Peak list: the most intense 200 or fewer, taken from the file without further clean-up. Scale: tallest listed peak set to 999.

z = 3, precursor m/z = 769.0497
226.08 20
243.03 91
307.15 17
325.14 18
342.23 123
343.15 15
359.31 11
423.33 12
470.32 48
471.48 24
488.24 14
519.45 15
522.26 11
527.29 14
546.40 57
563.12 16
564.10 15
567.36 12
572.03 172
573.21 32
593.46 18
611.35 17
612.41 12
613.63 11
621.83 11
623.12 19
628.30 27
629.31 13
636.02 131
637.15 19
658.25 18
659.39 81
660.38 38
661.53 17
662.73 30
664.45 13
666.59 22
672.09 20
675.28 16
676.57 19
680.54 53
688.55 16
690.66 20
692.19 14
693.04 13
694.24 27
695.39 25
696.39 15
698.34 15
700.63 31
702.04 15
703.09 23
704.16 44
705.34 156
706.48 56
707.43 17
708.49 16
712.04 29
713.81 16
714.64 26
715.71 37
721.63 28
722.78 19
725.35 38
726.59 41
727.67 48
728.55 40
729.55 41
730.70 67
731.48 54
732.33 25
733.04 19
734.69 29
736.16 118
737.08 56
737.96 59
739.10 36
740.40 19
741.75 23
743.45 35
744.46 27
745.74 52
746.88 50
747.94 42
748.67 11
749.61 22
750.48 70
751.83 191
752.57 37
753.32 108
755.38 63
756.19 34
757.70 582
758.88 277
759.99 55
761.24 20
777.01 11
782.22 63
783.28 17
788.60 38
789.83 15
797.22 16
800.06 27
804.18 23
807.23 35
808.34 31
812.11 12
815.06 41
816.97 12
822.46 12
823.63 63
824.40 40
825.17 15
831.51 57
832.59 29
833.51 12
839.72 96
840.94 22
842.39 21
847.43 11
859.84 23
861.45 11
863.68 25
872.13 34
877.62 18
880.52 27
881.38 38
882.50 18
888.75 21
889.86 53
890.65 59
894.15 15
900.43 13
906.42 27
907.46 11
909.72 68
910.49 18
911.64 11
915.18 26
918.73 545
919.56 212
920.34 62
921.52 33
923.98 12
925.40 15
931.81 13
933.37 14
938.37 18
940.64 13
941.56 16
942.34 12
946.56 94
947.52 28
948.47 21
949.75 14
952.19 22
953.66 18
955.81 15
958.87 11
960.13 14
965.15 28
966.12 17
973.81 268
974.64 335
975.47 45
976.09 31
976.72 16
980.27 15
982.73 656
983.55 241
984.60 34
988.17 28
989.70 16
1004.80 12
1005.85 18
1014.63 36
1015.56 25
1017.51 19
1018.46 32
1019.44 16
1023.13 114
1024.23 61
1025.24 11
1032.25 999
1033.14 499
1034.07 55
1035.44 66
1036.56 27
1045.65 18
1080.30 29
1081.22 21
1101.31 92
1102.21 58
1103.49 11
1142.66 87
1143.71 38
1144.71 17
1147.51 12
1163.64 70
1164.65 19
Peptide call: NQVQGTDYEKPVDTAINAVDK, probability 0.99
Elemental formula: C98H157N27O37 | Error: +1.7 ppm | Share of listed intensity explained: 34% | Stretches of unproven order: N1-Q2, G5-T6, P11-V12, T14-A15, N17-K21
Ions assigned: y19++ (1032.25) | y18++ (982.73) | y17++ (918.73) | y11++ (572.03) | y12++ (636.02) | b3 (342.23) | y15++ (839.72) | y9 (946.56) | b2 (243.03) | y11 (1142.66) | y6 (659.39) | b10 (1163.64) | b9 (1035.44) | y5 (546.40) | y8 (831.51) | b4 (470.32) | y6 13C (660.38) | y11 13C (1143.71) | b7 (743.45) | b9-NH3 (1018.46) | y8 13C (832.59) | y9 13C (947.52) | b8 (906.42) | b9 13C (1036.56) | b6 (628.30) | b10 13C (1164.65) | b9-NH3 13C (1019.44) | b6 13C (629.31) | b8 13C (907.46)

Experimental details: The study's record names Streptococcus agalactiae FSL S3-026 and Streptococcus dysgalactiae subsp. equisimilis SK1249. Peptidoglycan digests were filtered (5 kDa) and C18-desalted; gel bands and FASP-digested fractions were trypsin-digested. Nano-LC C18 reversed phase, data-dependent HCD on Q Exactive Plus or Orbitrap Fusion. Peptides were generated by digestion with trypsin. Fragment tolerance: 0.5 m/z.